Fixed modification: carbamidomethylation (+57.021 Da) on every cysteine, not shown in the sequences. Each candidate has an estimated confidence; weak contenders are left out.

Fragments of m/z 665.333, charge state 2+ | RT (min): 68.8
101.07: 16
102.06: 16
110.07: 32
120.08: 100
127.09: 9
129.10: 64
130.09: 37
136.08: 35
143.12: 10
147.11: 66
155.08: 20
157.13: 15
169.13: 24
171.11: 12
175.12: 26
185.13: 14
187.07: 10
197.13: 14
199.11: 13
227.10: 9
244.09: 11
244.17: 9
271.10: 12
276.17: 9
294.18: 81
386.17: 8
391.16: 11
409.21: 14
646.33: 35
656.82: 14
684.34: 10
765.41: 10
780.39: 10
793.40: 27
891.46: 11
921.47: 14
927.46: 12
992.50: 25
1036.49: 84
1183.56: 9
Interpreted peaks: 147.11 is y(1) +K; 294.18 is y(2) +F; 409.21 is y(3) +D; 684.34 is y(5) +FQ; 646.33 is b(5); 793.40 is b(6) +F; 921.47 is b(7) +Q; 1036.49 is b(8) +D; 1183.56 is b(9) +F; 129.10 is y(1)-H2O; 130.09 is y(1)-NH3; 276.17 is y(2)-H2O; 780.39 is y(6)-NH3; 927.46 is y(7)-NH3; 765.41 is a(6); 656.82 is p-NH3 2+; 244.09 is internal QD; 101.07 is imm Q; 120.08 is imm F
Hits:
1. NRDFLFQDFK | 99%
Modified residues: none
Formula: C62H88N16O17
Monoisotopic mass: 1328.6513 Da
Intensity explained: 65%
Protein match: Unconventional myosin-Ig (MYO1G, B0I1T2)
Precursor neutral mass: 1328.651 Da
Order not shown by the fragments: N1-L5

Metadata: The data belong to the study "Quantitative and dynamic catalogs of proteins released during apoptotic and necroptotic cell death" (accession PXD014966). The biological source of the sample is Homo sapiens. Digestion protease: trypsin. MS/MS fragmentation: HCD.